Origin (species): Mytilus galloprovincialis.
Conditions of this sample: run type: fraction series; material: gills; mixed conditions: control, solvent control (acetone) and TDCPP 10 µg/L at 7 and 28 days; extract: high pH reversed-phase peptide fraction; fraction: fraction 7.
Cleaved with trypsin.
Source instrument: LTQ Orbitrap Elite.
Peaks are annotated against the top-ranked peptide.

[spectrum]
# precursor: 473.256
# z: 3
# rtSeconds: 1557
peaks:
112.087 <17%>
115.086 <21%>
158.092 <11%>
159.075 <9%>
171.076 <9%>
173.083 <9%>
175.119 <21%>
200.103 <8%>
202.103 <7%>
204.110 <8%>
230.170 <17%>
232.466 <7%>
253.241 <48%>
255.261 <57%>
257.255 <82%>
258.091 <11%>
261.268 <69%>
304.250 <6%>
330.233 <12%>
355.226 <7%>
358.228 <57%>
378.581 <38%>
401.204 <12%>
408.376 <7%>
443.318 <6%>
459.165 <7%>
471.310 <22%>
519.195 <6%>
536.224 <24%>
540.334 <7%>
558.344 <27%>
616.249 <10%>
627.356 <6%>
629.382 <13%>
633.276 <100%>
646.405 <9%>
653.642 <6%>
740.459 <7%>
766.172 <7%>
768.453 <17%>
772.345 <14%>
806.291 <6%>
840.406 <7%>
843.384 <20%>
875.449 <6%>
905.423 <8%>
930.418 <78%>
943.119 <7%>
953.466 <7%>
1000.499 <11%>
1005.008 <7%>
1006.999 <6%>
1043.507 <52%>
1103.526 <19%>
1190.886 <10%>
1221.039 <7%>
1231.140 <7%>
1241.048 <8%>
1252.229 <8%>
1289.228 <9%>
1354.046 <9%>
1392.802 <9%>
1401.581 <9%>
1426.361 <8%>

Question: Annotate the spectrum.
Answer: y(1) at 175.119, y(4) at 536.224, y(5) at 633.276, b(1) at 358.228, b(2) at 471.310, b(3) at 558.344, b(4) at 629.382, y(1)-NH3 at 158.092, y(4)-NH3 at 519.195, y(5)-NH3 at 616.249, y(6)-NH3 at 772.345, y(7)-NH3 at 843.384, y(8)-NH3 at 930.418, y(9)-NH3 at 1043.507, b(3)-H2O at 540.334, b(5)-NH3 at 768.453, a(1) at 330.233, a(2) at 443.318, int SA at 159.075, int PC[+57.0215] at 258.091, int PC[+57.0215]NS at 459.165, imm R-NH3 at 112.087, intact tag at 230.170

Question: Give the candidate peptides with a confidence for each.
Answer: [+229.1629]-QISARPC[+57.0215]NSR - very strong

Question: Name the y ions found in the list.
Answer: y1, y4 and y5.